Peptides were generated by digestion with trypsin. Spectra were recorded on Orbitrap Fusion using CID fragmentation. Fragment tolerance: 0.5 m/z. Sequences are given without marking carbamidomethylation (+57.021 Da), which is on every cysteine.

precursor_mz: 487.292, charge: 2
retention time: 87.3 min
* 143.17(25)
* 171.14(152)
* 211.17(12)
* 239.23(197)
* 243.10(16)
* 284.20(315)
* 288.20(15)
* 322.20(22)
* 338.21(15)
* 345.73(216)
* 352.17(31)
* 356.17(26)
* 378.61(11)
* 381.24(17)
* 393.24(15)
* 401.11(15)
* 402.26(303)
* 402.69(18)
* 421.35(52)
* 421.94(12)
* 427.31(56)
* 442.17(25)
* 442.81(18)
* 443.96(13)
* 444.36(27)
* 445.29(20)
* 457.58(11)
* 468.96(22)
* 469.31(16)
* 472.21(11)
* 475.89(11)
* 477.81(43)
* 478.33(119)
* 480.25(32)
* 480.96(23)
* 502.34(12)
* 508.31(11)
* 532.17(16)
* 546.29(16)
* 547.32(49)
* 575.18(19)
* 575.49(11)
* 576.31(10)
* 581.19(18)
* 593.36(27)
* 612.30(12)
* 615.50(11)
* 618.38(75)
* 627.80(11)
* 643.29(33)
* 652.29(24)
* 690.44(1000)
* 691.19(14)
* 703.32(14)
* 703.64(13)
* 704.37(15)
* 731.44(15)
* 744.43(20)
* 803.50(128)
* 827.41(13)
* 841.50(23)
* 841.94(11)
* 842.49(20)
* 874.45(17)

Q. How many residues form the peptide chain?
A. 9 residues long.

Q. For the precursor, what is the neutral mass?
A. Computed: 972.569 Da. Method: (m/z − 1.00728) × 2.

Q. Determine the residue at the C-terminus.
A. Arginine, symbol R.

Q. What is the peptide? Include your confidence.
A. {"VALPLASFR": "high, 99%"}

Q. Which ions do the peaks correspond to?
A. a2 143.17 | b2 171.14 | b3 284.20 | y2 322.20 | y6++ 345.73 | y7++ 402.26 | parent-H2O++ 478.33 | y4 480.25 | b6-H2O 547.32 | y5 593.36 | b7 652.29 | y6 690.44 | y7 803.50

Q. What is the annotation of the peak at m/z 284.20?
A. The peak at m/z 284.20 comes from b3, that is, the first 3 residues (VAL), charge 1+.